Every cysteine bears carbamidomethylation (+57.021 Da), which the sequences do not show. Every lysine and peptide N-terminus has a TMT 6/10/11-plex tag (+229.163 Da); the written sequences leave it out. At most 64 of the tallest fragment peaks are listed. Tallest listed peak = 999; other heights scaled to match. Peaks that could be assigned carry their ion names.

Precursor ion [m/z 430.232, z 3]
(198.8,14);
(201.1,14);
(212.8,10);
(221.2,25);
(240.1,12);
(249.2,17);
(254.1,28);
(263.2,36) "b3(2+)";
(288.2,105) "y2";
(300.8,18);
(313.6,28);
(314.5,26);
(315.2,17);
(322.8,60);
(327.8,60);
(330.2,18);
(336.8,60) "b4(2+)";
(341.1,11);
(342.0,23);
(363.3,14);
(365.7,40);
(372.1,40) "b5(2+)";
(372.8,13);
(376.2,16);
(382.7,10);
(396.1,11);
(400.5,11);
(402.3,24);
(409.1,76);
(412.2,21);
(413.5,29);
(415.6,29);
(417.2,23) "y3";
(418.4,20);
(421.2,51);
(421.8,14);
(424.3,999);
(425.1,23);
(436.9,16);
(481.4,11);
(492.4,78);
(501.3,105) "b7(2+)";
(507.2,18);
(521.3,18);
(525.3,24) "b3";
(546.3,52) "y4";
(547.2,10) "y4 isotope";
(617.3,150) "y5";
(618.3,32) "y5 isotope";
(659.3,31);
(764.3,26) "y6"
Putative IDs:
1. GHTFAEELR - near certain
Elemental formula: C54[13C]4H90N15[15N]O17
Intensity explained: 25%
Cleavages seen: 5 of 8
Order taken from the database: G1-T3, L8-R9

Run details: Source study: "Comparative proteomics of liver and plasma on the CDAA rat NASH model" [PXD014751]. The sample analysed here came from Rattus norvegicus. The sample: strain: Han Wistar (RjHan:WI); time: 12 weeks on diet; diet: CDAA and CSAA animals mixed in one TMT plex. The protease used was trypsin. Peptides were fragmented with CID and the spectra were recorded on Orbitrap Fusion Lumos. Fragment m/z values are accurate only to about 0.5.